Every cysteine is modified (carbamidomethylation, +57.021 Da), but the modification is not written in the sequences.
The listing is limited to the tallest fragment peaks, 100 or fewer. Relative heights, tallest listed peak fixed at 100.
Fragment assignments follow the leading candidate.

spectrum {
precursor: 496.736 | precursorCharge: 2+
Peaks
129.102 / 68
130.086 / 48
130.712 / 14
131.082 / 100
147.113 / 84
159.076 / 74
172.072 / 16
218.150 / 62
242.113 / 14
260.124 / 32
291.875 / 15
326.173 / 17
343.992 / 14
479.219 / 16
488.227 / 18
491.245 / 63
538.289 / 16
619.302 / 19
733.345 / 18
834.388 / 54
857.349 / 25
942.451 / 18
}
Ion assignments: 131.08 -> a2 | 147.11 -> y1 | 159.08 -> b2 | 129.10 -> y1-H2O | 491.25 -> y5 | 218.15 -> y2 | 834.39 -> y8 | 130.09 -> y1-NH3 | 260.12 -> b3 | 619.30 -> y6 | 733.35 -> y7 | 242.11 -> b3-H2O
Interpretation: SATNQGTDAK
Posterior probability: 99%
Modifications: none | Chemical formula: C38H65N13O18 | Matched intensity: 79% | Bond coverage: 6 of 9 | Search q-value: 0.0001 | From protein: Beta-crystallin B1 (crybb1, Q6DGZ8) | Taxon: Danio rerio | Observed mass: 991.457 Da

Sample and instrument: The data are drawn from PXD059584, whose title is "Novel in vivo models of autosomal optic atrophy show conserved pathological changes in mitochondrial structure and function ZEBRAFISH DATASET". Species: Danio rerio. Sample details: material: larval heads. The proteins had been digested by trypsin. Acquisition was done on Q Exactive. Processing: isotope clusters collapsed and converted to charge 1; other peaks left as measured.